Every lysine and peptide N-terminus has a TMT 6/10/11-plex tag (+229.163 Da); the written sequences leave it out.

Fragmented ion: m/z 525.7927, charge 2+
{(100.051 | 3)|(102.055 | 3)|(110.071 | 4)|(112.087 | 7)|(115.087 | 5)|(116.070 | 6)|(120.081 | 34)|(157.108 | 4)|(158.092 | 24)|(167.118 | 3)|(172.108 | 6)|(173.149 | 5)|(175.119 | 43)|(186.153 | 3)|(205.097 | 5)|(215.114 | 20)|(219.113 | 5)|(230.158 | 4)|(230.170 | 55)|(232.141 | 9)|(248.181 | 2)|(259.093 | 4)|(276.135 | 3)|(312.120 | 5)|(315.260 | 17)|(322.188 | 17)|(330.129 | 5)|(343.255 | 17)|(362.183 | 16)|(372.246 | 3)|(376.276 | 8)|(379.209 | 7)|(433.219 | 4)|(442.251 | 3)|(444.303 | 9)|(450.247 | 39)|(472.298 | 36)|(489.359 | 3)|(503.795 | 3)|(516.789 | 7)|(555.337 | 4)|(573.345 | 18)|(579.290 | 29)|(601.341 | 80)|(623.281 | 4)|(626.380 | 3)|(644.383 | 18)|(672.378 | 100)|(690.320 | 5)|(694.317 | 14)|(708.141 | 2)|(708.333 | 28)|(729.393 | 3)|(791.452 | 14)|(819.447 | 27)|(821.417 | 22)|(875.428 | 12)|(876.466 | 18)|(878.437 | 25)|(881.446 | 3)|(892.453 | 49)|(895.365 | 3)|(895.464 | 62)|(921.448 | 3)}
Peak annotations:
175.119  y1 +R
232.141  y2 +G
379.209  y3 +F
450.247  y4 +A
579.290  y5 +E
708.333  y6 +E
343.255  b1 +L
472.298  b2 +E
601.341  b3 +E
672.378  b4 +A
819.447  b5 +F
876.466  b6 +G
157.108  y1-H2O
158.092  y1-NH3
215.114  y2-NH3
362.183  y3-NH3
433.219  y4-NH3
690.320  y6-H2O
315.260  a1
444.303  a2
573.345  a3
644.383  a4
791.452  a5
516.789  precursor-H2O^2
205.097  internal FG
219.113  internal AF
259.093  internal EE
276.135  internal AFG
312.120  internal EEA-H2O
330.129  internal EEA
102.055  imm. E
112.087  imm. R-NH3
120.081  imm. F
230.170  tag ion
Call: LEEAFGR
Estimated confidence: very high, 99%
PTMs: only the fixed ones | Chemical formula: C44[13C]4H76N11[15N]O14 | Precursor error: -0.0 ppm | Intensity explained: 71% | Backbone bonds with an ion: 6 of 6 | Measured neutral mass: 1049.571 Da

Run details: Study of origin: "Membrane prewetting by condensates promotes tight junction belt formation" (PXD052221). The biological source of the sample is Canis lupus familiaris. Recorded for this sample: strain: MDCK-II. The proteins had been digested by trypsin. The mass spectrometer was Orbitrap Fusion Lumos.